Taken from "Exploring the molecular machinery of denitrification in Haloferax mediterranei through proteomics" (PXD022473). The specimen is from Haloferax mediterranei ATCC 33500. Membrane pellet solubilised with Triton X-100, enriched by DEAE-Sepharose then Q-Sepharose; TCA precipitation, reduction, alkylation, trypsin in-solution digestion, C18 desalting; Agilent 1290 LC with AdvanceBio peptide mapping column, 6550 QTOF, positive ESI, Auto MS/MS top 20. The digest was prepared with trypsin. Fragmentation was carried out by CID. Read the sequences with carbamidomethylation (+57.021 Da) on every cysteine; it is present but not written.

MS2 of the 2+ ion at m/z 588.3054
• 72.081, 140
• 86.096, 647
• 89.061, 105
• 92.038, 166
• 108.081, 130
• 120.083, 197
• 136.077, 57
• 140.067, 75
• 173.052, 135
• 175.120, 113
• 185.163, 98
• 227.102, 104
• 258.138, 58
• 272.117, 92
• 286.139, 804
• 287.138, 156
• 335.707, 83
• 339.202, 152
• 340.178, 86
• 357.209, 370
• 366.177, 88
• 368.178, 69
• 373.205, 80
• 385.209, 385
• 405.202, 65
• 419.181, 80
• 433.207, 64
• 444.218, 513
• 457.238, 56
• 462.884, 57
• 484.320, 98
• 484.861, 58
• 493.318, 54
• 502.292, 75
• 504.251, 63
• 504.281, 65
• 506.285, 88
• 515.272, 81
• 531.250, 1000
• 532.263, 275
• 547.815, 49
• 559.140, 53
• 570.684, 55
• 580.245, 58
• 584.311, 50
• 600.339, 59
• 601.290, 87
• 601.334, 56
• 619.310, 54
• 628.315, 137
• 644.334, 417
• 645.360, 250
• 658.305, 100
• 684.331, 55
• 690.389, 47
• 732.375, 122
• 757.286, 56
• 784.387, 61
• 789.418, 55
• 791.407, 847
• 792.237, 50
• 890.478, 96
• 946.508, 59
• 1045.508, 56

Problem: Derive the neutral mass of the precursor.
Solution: It comes to 1174.596 Da, via (m/z − 1.00728) × 2.

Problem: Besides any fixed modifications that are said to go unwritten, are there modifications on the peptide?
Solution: No, there is none to report.

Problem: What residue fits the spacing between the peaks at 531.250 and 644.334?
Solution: Delta = 113.084; match: leucine or isoleucine (L/I) (residue mass 113.084).

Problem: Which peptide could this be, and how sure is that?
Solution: GDLVFISGPDR - 0.99

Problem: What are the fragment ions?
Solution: 72.081: imm. V | 86.096: imm. L/I | 120.083: imm. F | 175.120: y1+ | 286.139: b3+ | 385.209: b4+ | 444.218: y4+ | 502.292: y9++ | 531.250: y5+ | 644.334: y6+ | 645.360: b6+ | 789.418: b8+ | 791.407: y7+ | 890.478: y8+

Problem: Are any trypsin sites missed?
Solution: No site was missed.

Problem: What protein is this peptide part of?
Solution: Signal peptidase (sec11, I3R0I7), residues 80 to 90.